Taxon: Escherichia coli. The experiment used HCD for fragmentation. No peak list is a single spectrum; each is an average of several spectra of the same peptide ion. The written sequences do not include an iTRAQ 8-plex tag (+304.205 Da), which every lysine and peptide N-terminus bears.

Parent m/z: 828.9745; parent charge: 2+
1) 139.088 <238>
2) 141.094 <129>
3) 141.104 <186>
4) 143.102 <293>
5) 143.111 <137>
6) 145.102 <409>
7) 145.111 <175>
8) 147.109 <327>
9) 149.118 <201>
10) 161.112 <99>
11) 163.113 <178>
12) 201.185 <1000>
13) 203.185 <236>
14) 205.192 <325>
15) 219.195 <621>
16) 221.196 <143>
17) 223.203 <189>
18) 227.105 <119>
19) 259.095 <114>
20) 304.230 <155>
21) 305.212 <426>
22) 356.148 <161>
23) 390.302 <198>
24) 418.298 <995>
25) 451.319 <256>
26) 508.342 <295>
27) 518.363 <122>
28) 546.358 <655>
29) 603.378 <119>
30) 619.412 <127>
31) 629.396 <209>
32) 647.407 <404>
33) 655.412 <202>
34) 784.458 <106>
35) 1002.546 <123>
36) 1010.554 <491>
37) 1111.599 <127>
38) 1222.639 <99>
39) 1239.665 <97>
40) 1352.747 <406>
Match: LQTPEEFGK
Est. probability: 99%
Not ruled out: none close
Molecular formula: C61[13C]14H121N17[15N]2O22
Explained intensity: 49%
Bond coverage: 7 of 8
Species: Escherichia coli
Residues whose order the peaks leave open: P4-E5
Annotated peaks:
227.105  int. PE
259.095  int. EE
305.212  tag ion
356.148  int. PEE
390.302  a1
418.298  b1
451.319  y1
508.342  y2
518.363  a2
546.358  b2
619.412  a3
629.396  b3-H2O
647.407  b3
655.412  y3
784.458  y4
1002.546  b6
1010.554  y6
1111.599  y7
1222.639  y8-NH3
1239.665  y8